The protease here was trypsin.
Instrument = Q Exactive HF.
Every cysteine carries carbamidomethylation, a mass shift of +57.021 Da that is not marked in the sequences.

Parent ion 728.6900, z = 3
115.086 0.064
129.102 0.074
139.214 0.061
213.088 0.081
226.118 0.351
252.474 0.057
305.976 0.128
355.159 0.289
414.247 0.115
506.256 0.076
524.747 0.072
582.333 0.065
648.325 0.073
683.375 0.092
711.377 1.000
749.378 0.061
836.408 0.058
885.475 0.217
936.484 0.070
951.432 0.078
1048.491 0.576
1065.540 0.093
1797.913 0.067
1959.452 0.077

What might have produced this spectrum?
SRVAPAEPQEAPDSTAAGGSASK
Confidence in the match: secure, 99%

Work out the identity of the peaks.
506.256 → y6
648.325 → y8 +AA
749.378 → y9 +T
836.408 → y10 +S
951.432 → y11 +D
1048.491 → y12 +P
524.747 → y12^2
414.247 → b4
582.333 → b6 +PA
711.377 → b7 +E
936.484 → b9 +PQ
1065.540 → b10 +E
129.102 → y1-18
213.088 → int. PD
226.118 → int. PQ
355.159 → int. EPQ

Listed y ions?
y6, y8, y9, y10, y11 and y12.

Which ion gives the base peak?
The ion at m/z 711.377 is b7, corresponding to the first 7 residues (SRVAPAE), charge 1+.

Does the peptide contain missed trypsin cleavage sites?
The number of missed sites is 1: after R2.